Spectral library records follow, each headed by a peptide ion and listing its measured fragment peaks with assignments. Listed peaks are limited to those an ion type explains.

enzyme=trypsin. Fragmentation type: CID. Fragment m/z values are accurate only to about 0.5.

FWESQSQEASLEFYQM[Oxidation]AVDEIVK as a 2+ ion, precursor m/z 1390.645
603.43 (0.242) "y5"
702.32 (0.166) "y6"
893.59 (0.176) "b7"
920.66 (0.307) "y8"
1031.62 (0.231) "y9-NH3"
1032.60 (0.164) "y9-NH3 M+1"
1048.62 (0.261) "y9"
1076.60 (0.301) "b9-NH3"
1093.59 (0.714) "b9"
1094.61 (0.305) "b9 M+1"
1162.56 (0.191) "b10-H2O"
1163.56 (0.196) "b10-NH3"
1211.56 (0.791) "y10"
1212.56 (0.528) "y10 M+1"
1487.66 (1.000) "y12"
1569.64 (0.210) "b13"
1570.67 (0.163) "b13 M+1"
1600.81 (0.371) "y13"
1687.99 (0.712) "y14"
1688.87 (0.868) "y14 M+1"
1715.78 (0.240) "b14-NH3"
1759.07 (0.370) "y15"
Assignment confidence: 0.99

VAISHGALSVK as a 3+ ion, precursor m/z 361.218
129.15 (0.032) "y1-H2O"
143.12 (0.032) "a2"
147.11 (0.030) "y1"
171.14 (0.050) "b2"
229.17 (0.095) "y2-NH3"
399.97 (0.092) "y8²⁺"
446.37 (0.027) "y4"
456.48 (1.000) "y9²⁺"
492.08 (0.859) "y10²⁺"
574.37 (0.022) "y6"
Assignment confidence: 0.99

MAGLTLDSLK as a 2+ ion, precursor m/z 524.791
175.12 (0.095) "a2"
203.07 (0.159) "b2"
260.18 (0.193) "y2 or b3"
345.23 (0.244) "a4"
347.32 (0.061) "y3"
373.25 (0.115) "b4"
444.35 (0.024) "y4-H2O"
446.33 (0.022) "a5"
569.34 (0.029) "b6-H2O"
575.28 (0.215) "y5"
576.25 (0.045) "y5 M+1"
676.40 (0.984) "y6"
677.40 (0.179) "y6 M+1"
702.42 (0.036) "b7"
789.47 (0.097) "y7"
790.45 (0.021) "y7 M+1"
828.52 (0.087) "y8-H2O"
846.54 (1.000) "y8"
847.52 (0.226) "y8 M+1"
899.51 (0.029) "y9-H2O"
917.51 (0.297) "y9"
918.51 (0.079) "y9 M+1"
Assignment confidence: 0.99

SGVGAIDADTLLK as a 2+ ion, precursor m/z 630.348
244.13 (0.049) "b3"
283.20 (0.042) "b4-H2O"
301.27 (0.035) "b4"
344.31 (0.071) "a5"
354.30 (0.152) "b5-H2O"
372.28 (0.191) "b5"
373.33 (0.032) "y3"
457.33 (0.113) "y4-NH3 or a6"
467.22 (0.119) "b6-H2O"
474.33 (0.097) "y4"
485.33 (0.163) "b6"
660.42 (0.220) "y6"
671.27 (0.035) "b8"
757.50 (0.041) "y7-H2O"
775.45 (1.000) "y7"
776.43 (0.117) "y7 M+1"
870.61 (0.050) "y8-H2O"
888.56 (0.769) "y8"
889.52 (0.092) "y8 M+1"
959.56 (0.183) "y9"
1000.57 (0.038) "b11"
1016.57 (0.694) "y10"
1017.58 (0.078) "y10 M+1"
1113.58 (0.072) "b12"
Assignment confidence: 0.99

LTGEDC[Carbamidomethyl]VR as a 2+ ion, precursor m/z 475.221
175.14 (0.046) "y1"
187.15 (0.112) "a2"
215.14 (0.138) "b2"
244.18 (0.045) "a3"
254.20 (0.020) "b3-H2O"
274.26 (0.027) "y2"
516.29 (0.025) "b5"
549.27 (0.219) "y4"
550.24 (0.053) "y4 M+1"
678.34 (0.081) "y5"
679.38 (0.020) "y5 M+1"
735.35 (1.000) "y6"
736.33 (0.277) "y6 M+1"
836.40 (0.137) "y7"
837.39 (0.045) "y7 M+1"
Assignment confidence: 0.90